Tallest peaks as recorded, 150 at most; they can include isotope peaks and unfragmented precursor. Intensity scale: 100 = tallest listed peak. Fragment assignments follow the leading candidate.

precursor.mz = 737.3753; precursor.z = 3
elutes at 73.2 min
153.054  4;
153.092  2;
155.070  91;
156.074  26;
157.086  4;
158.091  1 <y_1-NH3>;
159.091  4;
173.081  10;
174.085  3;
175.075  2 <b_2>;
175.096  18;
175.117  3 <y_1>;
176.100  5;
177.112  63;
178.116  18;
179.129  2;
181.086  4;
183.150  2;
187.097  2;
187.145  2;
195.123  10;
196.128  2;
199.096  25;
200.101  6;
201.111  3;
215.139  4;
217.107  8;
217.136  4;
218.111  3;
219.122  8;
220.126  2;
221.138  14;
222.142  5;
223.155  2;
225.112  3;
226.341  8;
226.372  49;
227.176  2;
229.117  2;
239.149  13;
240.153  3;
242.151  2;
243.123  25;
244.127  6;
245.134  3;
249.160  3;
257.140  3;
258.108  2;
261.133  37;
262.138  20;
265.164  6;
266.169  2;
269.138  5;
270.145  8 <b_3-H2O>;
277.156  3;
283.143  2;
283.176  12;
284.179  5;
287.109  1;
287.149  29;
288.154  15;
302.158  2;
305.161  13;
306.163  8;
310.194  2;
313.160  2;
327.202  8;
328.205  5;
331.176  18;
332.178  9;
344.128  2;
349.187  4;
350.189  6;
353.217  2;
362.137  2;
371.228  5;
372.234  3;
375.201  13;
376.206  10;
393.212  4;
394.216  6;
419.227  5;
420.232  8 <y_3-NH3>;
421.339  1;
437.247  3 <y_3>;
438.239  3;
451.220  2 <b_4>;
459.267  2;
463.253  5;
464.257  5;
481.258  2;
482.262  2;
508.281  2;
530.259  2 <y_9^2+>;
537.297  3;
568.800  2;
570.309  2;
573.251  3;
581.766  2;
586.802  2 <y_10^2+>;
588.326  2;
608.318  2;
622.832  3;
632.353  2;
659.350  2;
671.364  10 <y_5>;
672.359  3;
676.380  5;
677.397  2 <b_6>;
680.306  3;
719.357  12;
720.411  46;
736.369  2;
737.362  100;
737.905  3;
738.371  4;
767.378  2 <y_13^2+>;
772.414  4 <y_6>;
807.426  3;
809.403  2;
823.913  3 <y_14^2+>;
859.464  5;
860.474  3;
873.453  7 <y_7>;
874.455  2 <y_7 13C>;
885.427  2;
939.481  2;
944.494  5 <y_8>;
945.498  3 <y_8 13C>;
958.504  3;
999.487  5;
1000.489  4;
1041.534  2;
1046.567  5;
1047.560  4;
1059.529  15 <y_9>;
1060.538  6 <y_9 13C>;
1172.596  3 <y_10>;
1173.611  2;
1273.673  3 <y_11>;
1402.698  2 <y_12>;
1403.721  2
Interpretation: SSLYLLMETLN[Deamidated]ATTPHYVR
P(correct): 90%
Also possible: nothing close
Modified residues: deamidation on N11
Theoretical neutral mass: 2209.1089 Da
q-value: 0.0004
Taxon: Homo sapiens
Neutral mass: 2209.104 Da
Stretches of unproven order: L3-Y4, P15-H16, Y17-V18

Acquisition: The sample comes from Homo sapiens. Recorded for this sample: strain: MCF7; material: cells; extract: pan-14-3-3 immunoprecipitation. Proteins were digested with trypsin. Instrument: Orbitrap Exploris 480, HCD.